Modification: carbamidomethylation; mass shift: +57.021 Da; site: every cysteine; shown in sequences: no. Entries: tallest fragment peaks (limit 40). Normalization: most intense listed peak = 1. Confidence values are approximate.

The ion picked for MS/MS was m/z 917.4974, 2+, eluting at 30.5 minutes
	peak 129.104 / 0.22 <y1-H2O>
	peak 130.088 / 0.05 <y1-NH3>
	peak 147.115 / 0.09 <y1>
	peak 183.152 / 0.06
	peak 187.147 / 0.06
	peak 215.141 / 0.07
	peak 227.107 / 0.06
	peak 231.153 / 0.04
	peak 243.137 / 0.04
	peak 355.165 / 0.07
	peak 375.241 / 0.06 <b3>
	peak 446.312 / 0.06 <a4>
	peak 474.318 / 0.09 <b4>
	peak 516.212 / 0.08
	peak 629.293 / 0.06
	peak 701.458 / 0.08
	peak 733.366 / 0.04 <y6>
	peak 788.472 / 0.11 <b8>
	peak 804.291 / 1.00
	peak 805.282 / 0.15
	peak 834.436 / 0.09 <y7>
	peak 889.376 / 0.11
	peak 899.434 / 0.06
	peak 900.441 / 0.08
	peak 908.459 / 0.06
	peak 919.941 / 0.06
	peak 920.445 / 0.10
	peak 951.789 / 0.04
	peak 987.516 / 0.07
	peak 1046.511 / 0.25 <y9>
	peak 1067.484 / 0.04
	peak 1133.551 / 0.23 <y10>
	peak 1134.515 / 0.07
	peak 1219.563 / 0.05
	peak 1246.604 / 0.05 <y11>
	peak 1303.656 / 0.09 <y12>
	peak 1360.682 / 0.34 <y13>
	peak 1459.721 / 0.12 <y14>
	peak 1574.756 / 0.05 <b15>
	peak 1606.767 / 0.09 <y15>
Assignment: KVFVGGLSPDTSEEQIK
Confidence: 0.99
Could also be: none close
Modified residues: none
Elemental formula: C81H132N20O28
Theoretical neutral mass: 1832.9520 Da
Precursor error: +15.4 ppm
Matched intensity: 44%
Taxon: Homo sapiens
Residues the ladder does not order: K1-V2, P9-D10, S12-Q15

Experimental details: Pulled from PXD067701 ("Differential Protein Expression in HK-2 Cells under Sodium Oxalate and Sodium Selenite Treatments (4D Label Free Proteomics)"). Species of origin: Homo sapiens. Experimental condition: strain: HK-2; material: cells. Proteolysis: trypsin. MS/MS on Q Exactive, fragmentation by HCD.